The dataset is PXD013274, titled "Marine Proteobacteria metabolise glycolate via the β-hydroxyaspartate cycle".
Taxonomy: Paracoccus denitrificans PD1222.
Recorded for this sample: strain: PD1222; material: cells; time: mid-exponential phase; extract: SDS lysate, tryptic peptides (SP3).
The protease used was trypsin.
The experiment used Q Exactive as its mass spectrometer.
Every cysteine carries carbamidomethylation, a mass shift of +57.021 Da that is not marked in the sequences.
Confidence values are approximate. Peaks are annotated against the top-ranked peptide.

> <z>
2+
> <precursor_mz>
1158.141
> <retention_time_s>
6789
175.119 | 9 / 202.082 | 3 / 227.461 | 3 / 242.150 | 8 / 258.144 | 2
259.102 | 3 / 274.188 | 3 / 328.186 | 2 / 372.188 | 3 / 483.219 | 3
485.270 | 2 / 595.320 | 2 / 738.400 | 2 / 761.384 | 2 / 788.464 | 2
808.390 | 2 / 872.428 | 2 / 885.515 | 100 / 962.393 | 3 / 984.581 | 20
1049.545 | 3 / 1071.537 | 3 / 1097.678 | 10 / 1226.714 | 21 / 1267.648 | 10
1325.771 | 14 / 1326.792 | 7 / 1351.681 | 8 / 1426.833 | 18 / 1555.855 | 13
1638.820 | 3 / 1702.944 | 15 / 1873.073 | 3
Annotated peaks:
175.119 → y1
274.188 → y2
788.464 → y8
885.515 → y9
984.581 → y10
1097.678 → y11
1226.714 → y12
1325.771 → y13
1426.833 → y14
1555.855 → y15
1702.944 → y16
1873.073 → y18
242.150 → b2
483.219 → b5-17
595.320 → b6-18
872.428 → b8-17
1071.537 → b10-18
202.082 → int. NS
258.144 → int. SGL
259.102 → int. NSG
372.188 → int. NSGL
Proposed peptides:
1) LQNSGLFETVELVPSGGTLVVR - fairly confident
Modified residues: none | Formula: C103H171N27O33 | Matched intensity: 85% | From protein: Outer membrane protein assembly factor BamA (bamA, A1B971) | Protein's organism: Paracoccus denitrificans | Observed mass: 2314.267 Da | Residues whose order the peaks leave open: L1-Q2, N3-S4, G5-L6, S15-V20